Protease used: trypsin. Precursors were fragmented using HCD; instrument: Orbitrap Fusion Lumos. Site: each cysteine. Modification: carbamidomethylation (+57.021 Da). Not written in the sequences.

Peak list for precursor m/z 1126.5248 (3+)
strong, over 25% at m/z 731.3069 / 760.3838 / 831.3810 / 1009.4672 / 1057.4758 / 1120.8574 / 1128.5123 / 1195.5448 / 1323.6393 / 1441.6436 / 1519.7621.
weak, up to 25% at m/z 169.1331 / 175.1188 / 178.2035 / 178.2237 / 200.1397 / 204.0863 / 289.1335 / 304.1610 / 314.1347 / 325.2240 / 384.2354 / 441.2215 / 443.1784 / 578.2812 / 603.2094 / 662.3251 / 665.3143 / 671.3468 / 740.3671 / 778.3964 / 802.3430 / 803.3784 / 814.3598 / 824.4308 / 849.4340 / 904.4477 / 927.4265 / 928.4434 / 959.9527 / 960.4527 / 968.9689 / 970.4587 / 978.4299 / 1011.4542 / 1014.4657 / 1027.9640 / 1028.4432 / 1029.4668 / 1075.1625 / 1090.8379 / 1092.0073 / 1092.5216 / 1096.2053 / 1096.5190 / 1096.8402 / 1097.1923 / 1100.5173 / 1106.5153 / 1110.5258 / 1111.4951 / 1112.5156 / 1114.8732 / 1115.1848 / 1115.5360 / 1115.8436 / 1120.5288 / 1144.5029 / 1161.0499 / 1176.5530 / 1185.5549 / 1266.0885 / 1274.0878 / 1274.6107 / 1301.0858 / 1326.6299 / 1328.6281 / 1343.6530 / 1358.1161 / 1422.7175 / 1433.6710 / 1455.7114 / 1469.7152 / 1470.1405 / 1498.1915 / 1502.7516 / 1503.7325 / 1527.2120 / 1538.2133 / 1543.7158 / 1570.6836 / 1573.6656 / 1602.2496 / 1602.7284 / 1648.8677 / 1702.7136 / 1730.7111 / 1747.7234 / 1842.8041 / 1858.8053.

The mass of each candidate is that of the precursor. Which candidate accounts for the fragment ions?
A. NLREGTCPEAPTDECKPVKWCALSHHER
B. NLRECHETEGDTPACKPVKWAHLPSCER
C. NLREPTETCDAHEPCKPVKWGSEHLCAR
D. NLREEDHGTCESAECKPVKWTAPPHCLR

Choice A, NLREGTCPEAPTDECKPVKWCALSHHER. b and y ions that find a matching peak: 34 for A, 6 for B, 3 for C and 3 for D.

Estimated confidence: 0.99
Identified fragments: 175.1188 y1, 200.1397 a2, 289.1335 internal-CK, 304.1610 y2, 314.1347 internal-PTD, 325.2240 internal-KPV, 384.2354 b3, 441.2215 y3, 443.1784 internal-PTDE, 578.2812 y4, 603.2094 internal-PTDEC, 662.3251 y10^2, 665.3143 y5, 671.3468 b6, 731.3069 internal-PTDECK, 760.3838 y12^2, 778.3964 y6, 814.3598 b7-17, 824.4308 y13^2, 831.3810 b7, 849.4340 y7, 904.4477 y14^2, 928.4434 b8, 959.9527 y15-18^2, 960.4527 y15-17^2, 968.9689 y15^2, 978.4299 b17^2, 1009.4672 y8, 1027.9640 b18^2, 1057.4758 b9, 1092.0073 b19^2, 1100.5173 a10, 1111.4951 b10-17, 1120.5288 prec-18^3, 1120.8574 prec-17^3, 1128.5123 b10, 1161.0499 y19^2, 1176.5530 b20-17^2, 1195.5448 y9, 1274.0878 y21^2, 1323.6393 y10, 1326.6299 b12, 1422.7175 y11, 1441.6436 b13, 1502.7516 y12-17, 1519.7621 y12, 1570.6836 b14, 1602.2496 b27^2, 1702.7136 a15, 1730.7111 b15, 1858.8053 b16